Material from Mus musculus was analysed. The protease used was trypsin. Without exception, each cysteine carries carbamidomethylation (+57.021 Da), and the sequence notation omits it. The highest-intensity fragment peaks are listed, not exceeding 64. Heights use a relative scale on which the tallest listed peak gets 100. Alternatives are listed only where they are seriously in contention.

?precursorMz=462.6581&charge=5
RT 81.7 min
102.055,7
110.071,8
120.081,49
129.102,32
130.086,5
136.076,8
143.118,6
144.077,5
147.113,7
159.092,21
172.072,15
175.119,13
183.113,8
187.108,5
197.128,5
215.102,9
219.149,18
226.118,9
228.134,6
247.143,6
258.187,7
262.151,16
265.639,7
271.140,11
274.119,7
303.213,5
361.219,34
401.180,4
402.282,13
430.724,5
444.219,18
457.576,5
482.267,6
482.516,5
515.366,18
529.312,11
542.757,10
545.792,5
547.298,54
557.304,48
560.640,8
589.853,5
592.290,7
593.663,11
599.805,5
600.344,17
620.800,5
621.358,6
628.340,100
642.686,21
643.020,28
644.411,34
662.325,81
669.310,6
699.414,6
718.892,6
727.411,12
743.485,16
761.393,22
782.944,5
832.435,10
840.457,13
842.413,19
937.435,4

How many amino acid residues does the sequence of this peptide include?
The peptide has 20 residues.

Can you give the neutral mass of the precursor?
2308.254 Da. Working: subtract the proton mass 1.00728 from the m/z, then multiply by 5.

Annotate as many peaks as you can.
y1 147.113
y2 303.213
y3 402.282
y4 515.366
y4²⁺ 258.187
y5 644.411
y10²⁺ 589.853
y12²⁺ 718.892
y13²⁺ 782.944
y14²⁺ 840.457
y14³⁺ 560.640
y15³⁺ 593.663
y16³⁺ 642.686
b2 228.134
y1-H2O 129.102
y1-NH3 130.086
int. NGV 271.140
imm(E) 102.055
imm(H) 110.071
imm(F) 120.081
y16³⁺ M+1 643.020

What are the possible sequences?
INGVFVDKEEHAQVVELVRK
Confidence: 0.99
Alternative assignments: none
Further peaks fit a co-eluting peptide: RAESLAVDWVSR [z=3] - y1 175.119, y2 262.151, y3 361.219, b4 444.219, y4 547.298, b5 557.304, b6 628.340, y5 662.325, b7 727.411, y6 761.393, y7 832.435